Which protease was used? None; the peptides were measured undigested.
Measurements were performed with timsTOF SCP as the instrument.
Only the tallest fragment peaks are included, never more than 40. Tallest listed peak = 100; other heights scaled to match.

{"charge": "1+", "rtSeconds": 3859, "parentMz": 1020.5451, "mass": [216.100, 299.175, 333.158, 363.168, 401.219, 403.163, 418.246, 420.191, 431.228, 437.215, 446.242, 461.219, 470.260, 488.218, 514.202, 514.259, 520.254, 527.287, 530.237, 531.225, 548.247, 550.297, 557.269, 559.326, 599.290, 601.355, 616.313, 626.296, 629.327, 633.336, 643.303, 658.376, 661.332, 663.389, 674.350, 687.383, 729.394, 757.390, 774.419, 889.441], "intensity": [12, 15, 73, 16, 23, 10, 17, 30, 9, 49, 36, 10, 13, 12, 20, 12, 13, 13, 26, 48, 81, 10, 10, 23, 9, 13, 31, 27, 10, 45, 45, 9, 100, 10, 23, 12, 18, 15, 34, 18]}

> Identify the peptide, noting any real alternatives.
1. SQFGQILDI (prob. 99%)

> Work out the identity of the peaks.
y5 (601.355), y6 +G (658.376), b2 +SQ (216.100), b3 +F (363.168), b4 +G (420.191), b5 +Q (548.247), b6 +I (661.332), b7 +L (774.419), b8 +D (889.441), b4-NH3 (403.163), b5-H2O (530.237), b5-NH3 (531.225), b7-NH3 (757.390), a5 (520.254), a6 (633.336), int(GQI) (299.175), int(QFG) (333.158), int(FGQI) (446.242), int(QFGQ) (461.219), int(QILD) (470.260)